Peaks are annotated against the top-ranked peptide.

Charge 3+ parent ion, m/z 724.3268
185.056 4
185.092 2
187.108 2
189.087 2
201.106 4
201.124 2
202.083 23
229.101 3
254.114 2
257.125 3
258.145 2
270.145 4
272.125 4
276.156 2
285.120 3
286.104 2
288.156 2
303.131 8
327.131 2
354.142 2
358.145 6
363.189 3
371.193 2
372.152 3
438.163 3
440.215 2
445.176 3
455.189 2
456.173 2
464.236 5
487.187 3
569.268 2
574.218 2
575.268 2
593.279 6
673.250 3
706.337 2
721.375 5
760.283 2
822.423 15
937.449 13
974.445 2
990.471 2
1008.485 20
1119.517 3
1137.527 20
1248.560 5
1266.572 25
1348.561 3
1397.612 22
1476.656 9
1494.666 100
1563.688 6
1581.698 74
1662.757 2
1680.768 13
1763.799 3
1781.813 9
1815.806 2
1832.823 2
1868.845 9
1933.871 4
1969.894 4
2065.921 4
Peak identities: 276.156 y2; 363.189 y3; 464.236 y4; 593.279 y5; 721.375 y6; 822.423 y7; 937.449 y8; 1008.485 y9; 1137.527 y10; 569.268 y10^2+; 1266.572 y11; 1397.612 y12; 1494.666 y13; 1581.698 y14; 1680.768 y15; 1781.813 y16; 1868.845 y17; 1969.894 y18; 202.083 b2; 303.131 b3; 258.145 y2-H2O; 575.268 y5-H2O; 990.471 y9-H2O; 1119.517 y10-H2O; 1248.560 y11-H2O; 1476.656 y13-H2O; 1563.688 y14-H2O; 1662.757 y15-H2O; 1763.799 y16-H2O; 2065.921 y19-H2O; 185.056 b2-NH3; 285.120 b3-H2O; 286.104 b3-NH3; 372.152 b4-H2O; 185.092 int SP; 187.108 int VS; 189.087 int TS; 201.106 int PM-CO; 201.124 int TV; 229.101 int PM; 270.145 int STV-H2O; 288.156 int STV; 358.145 int PME; 445.176 int SPME; 487.187 int PMEE; 673.250 int PMEEAD
Potential peptides:
#1 SNTSTVSPMEEADTKETSEK (0.99)
PTMs: none
Calculated mass: 2169.9583 Da
Precursor error: +0.1 ppm
Intensity explained: 92%
Bonds covered: 17 of 19
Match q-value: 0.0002
Protein match: Nucleoporin NUP159 (NUP159, P40477)
Residues: 883-902
Organism: Saccharomyces cerevisiae

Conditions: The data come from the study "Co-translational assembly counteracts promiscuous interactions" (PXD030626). Sample species: Saccharomyces cerevisiae. Strep-Tactin affinity pull-down eluates reduced (TCEP), alkylated (IAA), S-trap tryptic digestion, OASIS desalting; nano-LC C18 (50 cm) 90 min gradient, data-dependent HCD on Orbitrap Fusion Lumos. Digested with trypsin. The instrument was Orbitrap Fusion Lumos. Fragments with a clear isotope pattern were recalculated as singly charged ions.